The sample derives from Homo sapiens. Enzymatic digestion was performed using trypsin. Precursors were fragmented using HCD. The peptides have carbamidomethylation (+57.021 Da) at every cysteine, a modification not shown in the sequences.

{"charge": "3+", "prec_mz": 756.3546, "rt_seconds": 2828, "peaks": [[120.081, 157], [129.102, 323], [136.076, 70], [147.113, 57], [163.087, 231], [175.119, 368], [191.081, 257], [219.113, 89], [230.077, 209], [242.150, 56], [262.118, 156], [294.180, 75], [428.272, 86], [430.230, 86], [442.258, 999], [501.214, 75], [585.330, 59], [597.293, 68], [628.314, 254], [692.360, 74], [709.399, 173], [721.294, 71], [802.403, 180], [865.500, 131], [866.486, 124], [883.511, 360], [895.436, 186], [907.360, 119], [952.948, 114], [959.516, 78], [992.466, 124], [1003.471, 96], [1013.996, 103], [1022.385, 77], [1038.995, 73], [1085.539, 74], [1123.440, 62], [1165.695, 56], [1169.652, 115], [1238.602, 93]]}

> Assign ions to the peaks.
442.258 = y7++, 175.119 = y1, 883.511 = y7, 191.081 = b1, 628.314 = y10++, 163.087 = a1, 895.436 = y15++, 802.403 = y13++, 709.399 = PQVIRD internal, 120.081 = imm F, 262.118 = b2, 865.500 = y7-H2O, 866.486 = y7-NH3, 952.948 = y16++, 1003.471 = y17++, 1238.602 = y10-NH3, 501.214 = KPCD internal, 692.360 = y11++, 1038.995 = y18++, 136.076 = imm Y

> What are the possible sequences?
* (carb)-FATDGEGYKPCDPQVIRDR - high

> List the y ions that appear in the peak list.
y1, y7, y10, y11, y13, y15, y16, y17 and y18.

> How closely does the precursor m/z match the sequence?
Theoretical m/z = 756.3552, thus error = -0.8 ppm.

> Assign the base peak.
The peak at m/z 442.258 belongs to y7++, i.e. the last 7 residues (PQVIRDR), charge 2+.